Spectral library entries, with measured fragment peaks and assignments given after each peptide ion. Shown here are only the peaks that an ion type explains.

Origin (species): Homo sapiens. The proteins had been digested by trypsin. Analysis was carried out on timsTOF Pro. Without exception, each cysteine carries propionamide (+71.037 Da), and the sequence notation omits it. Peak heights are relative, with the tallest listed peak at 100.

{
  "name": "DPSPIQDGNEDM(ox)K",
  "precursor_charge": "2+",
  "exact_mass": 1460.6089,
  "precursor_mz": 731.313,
  "mz_array": [294.151, 300.120, 397.175, 510.259, 709.283, 753.337, 760.313, 824.311, 952.366, 1098.507, 1162.504, 1232.534, 1249.540, 1461.623],
  "intensity_array": [9, 17, 7, 10, 19, 8, 7, 25, 32, 7, 100, 10, 52, 96],
  "label": ["y2", "b3", "b4", "b5", "y6", "b7", "y7-CH4SO", "y7", "y8", "y10-CH4SO", "y10", "y11-NH3", "y11", "precursor"]
}
How sure: confident, 99%

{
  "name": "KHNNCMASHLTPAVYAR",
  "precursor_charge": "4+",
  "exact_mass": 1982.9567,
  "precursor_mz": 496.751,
  "mz_array": [409.222, 508.286, 579.327, 651.272, 668.293, 676.380, 777.419, 957.408, 1094.465, 1316.693],
  "intensity_array": [59, 84, 52, 15, 12, 100, 20, 25, 21, 13],
  "label": ["y3", "y4", "y5", "b5-NH3", "b5", "y6", "y7", "b8", "b9", "y12"]
}
How sure: confident, 99%

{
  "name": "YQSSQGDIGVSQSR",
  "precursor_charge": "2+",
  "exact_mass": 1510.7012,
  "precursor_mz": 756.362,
  "mz_array": [275.103, 292.130, 379.160, 390.208, 466.200, 477.246, 576.238, 576.313, 633.332, 666.306, 674.824, 746.416, 747.354, 748.283, 766.298, 861.439, 862.363, 879.385, 918.465, 1046.522, 1133.546, 1202.572, 1220.584, 1331.639, 1511.710],
  "intensity_array": [7, 29, 6, 10, 5, 44, 7, 10, 69, 5, 12, 28, 20, 10, 10, 19, 9, 6, 33, 28, 26, 14, 100, 6, 93],
  "label": ["b2-NH3", "b2", "b3", "y3", "b4", "y4", "b5-H2O", "y5", "y6", "y13-NH3++", "y13++", "y7", "precursor-H2O++", "b7-H2O", "b7", "y8", "b8-NH3", "b8", "y9", "y10", "y11", "y12-H2O", "y12", "y13-NH3", "precursor"]
}
How sure: confident, 99%